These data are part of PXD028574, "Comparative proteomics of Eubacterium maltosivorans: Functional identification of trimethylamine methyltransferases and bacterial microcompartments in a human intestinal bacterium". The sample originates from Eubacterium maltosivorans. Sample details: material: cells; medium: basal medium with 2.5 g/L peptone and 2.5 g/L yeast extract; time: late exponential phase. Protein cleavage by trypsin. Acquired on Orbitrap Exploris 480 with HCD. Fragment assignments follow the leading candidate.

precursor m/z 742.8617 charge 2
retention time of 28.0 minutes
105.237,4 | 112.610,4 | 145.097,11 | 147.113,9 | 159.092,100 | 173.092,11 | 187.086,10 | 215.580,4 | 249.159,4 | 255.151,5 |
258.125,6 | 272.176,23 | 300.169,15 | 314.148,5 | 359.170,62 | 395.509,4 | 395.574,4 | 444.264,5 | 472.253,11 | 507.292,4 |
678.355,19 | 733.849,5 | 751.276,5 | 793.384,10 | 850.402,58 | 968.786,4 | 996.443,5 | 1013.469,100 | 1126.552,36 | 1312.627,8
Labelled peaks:
y1 +K	147.113
y4 +NFV	507.292
y6 +GN	678.355
y7 +D	793.384
y8 +G	850.402
y9 +Y	1013.469
y10 +L	1126.552
y11 +W	1312.627
b2 +TA	173.092
b3 +W	359.170
b4 +L	472.253
y9-NH3	996.443
a2	145.097
parent-H2O(2+)	733.849
internal AW	258.125
internal WL-CO	272.176
internal WL	300.169
W immonium	159.092
Call: TAWLYGDGNNFVK
Confidence: firm, 99%
Other contenders: none close
Modified residues: none
Error: -0.5 ppm
Explained intensity: 90%
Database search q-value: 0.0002
Protein match: dTDP-4-dehydrorhamnose reductase (rfbD, A0A4P9C9X3)
Species: Eubacterium maltosivorans
Stretches of unproven order: T1-A2, G8-N9, N10-V12